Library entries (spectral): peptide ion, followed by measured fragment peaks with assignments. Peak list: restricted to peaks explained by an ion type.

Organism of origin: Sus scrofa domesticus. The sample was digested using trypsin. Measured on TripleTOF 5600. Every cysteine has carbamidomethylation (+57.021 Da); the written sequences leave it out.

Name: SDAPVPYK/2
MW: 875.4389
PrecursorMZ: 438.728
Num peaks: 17
136.074 9 imm Y
147.115 3 y1
175.072 10 a2
203.066 36 b2
246.106 5 a3
268.168 5 int. APV
274.099 25 b3
310.172 7 y2
337.698 16 y6²⁺
407.230 86 y3
452.215 7 b5-H2O
470.216 9 b5
506.302 24 y4
567.281 9 b6
603.352 100 y5
674.388 67 y6
789.414 12 y7
How sure: 0.99

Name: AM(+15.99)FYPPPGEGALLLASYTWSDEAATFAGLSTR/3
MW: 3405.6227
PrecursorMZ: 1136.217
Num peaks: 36
136.074 10 imm Y
159.093 9 imm W
219.080 49 b2
276.166 10 y2
302.147 14 b3-CH4SO
349.188 10 int. PPPG
363.198 29 y3
366.147 72 b3
381.175 12 int. PPGE
458.176 9 int. M(+15.99)FY
476.283 11 y4
478.228 24 int. PPPGE
501.216 38 a4
509.237 12 int. PPGEGA
529.210 43 b4
533.305 40 y5
604.339 42 y6
723.318 11 b6
751.411 57 y7
852.455 67 y8
923.494 59 y9
994.528 57 y10
1006.436 9 b9
1063.451 10 b10
1105.561 10 y11-H2O
1123.573 51 y11
1134.491 20 b11
1238.597 51 y12
1247.583 27 b12
1307.617 11 y13-H2O
1325.631 100 y13
1360.660 25 b13
1391.187 12 y27²⁺
1473.746 16 b14
2860.393 10 y28-H2O
2878.431 28 y28
How sure: 0.99

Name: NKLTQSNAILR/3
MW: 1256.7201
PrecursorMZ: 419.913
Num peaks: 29
175.118 5 y1
215.138 7 int. LT
226.117 9 b2-NH3
243.143 12 b2
271.175 9 y2-NH3
288.200 99 y2
293.172 9 b5²⁺
293.686 9 y5²⁺
338.220 11 b3-H2O
356.229 19 b3
401.286 86 y3
413.911 14 p-H2O³⁺
414.239 28 p-NH3³⁺
439.268 12 b4-H2O
457.279 30 b4
472.323 100 y4
569.346 21 y5-NH3
585.336 37 b5
586.363 80 y5
654.345 7 b6-H2O
656.372 39 y6-NH3
672.372 9 b6
673.398 89 y6
784.426 10 y7-NH3
786.414 17 b7
801.469 6 y7
857.451 12 b8
884.481 5 y8-H2O
1257.732 64 p
How sure: 0.99

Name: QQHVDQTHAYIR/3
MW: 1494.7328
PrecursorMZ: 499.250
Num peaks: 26
110.071 22 imm H
175.120 5 y1
239.116 9 b2-H2O
240.095 5 b2-NH3
330.183 10 y5²⁺
377.164 8 b3-NH3
413.879 10 y10³⁺
435.738 5 y7-H2O²⁺
436.228 10 y7-NH3²⁺
451.265 13 y3
476.229 12 b4-NH3
493.248 83 b4
493.578 100 p-NH3³⁺
502.249 10 y8²⁺
522.304 50 y4
551.797 12 y9²⁺
590.271 10 b5-H2O
591.250 10 b5-NH3
620.320 28 y10²⁺
659.359 26 y5
675.336 5 y11-H2O²⁺
819.372 7 b7-H2O
837.401 3 b7
888.473 4 y7
957.402 3 b8-NH3
1003.494 14 y8
How sure: 0.99

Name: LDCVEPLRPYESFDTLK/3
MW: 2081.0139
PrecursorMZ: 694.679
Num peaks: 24
120.080 8 imm F
129.102 8 y1-H2O
133.043 15 imm C(cam)
136.075 11 imm Y
147.110 15 y1
201.125 24 a2
229.117 25 b2
260.197 19 y2
276.064 14 int. DC
361.153 9 a3
361.245 19 y3
367.249 8 int. PLR
389.149 44 b3
476.267 9 y4
488.220 12 b4
710.373 16 y6
1099.539 17 y9
1465.771 75 y12
1576.797 11 y13-H2O
1594.815 100 y13
1693.879 44 y14
1853.918 15 y15
1968.928 64 y16
2082.025 30 p
How sure: 0.99